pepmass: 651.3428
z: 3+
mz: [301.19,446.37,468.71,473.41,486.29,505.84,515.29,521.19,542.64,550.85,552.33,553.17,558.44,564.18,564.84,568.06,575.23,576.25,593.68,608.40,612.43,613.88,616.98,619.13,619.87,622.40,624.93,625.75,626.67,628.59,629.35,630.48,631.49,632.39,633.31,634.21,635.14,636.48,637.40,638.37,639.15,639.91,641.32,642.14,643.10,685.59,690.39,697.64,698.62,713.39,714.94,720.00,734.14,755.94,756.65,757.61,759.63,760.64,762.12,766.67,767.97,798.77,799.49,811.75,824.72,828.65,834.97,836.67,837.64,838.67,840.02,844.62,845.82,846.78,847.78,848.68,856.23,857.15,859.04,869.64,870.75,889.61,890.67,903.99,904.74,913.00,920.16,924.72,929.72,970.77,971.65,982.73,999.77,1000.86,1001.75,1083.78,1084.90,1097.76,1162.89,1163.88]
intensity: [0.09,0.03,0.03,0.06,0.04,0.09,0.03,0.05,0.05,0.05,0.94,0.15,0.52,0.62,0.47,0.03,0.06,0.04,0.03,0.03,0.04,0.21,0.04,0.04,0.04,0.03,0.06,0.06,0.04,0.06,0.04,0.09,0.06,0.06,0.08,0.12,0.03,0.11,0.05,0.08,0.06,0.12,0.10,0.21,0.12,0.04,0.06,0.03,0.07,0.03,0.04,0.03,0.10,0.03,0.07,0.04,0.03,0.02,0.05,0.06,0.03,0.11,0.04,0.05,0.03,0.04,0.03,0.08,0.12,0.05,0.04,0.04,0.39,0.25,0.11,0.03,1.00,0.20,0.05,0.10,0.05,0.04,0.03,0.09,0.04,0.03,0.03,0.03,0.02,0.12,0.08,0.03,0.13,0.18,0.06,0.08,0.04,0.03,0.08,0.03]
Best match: LKDEAQALLDENSQLHK
Probability: 99%
Could also be: none close
Mods: none
Elemental formula: C83H138N24O30
Backbone bonds with an ion: 6 of 16
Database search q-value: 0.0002
Measured neutral mass: 1951.007 Da
Peaks accounted for: 856.23 [y15^2], 613.88 [b11^2 or y16^3], 634.21 [y11^2], 798.77 [y14^2], 734.14 [y13^2], 869.64 [b8], 870.75 [b8 M+1], 486.29 [b4], 612.43 [y5]

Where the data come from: Sample: Selaginella moellendorffii. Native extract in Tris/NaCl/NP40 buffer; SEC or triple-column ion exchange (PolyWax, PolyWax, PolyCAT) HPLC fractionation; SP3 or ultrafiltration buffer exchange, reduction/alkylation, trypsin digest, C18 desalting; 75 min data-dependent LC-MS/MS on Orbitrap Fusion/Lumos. Sample conditions: run type: fraction series; material: green tissue; extract: native protein extract, size exclusion chromatography; fraction: SEC fraction 03. Protein cleavage by trypsin. Data were collected on Orbitrap Fusion Lumos. MS2 resolution: low (0.5 m/z tolerance).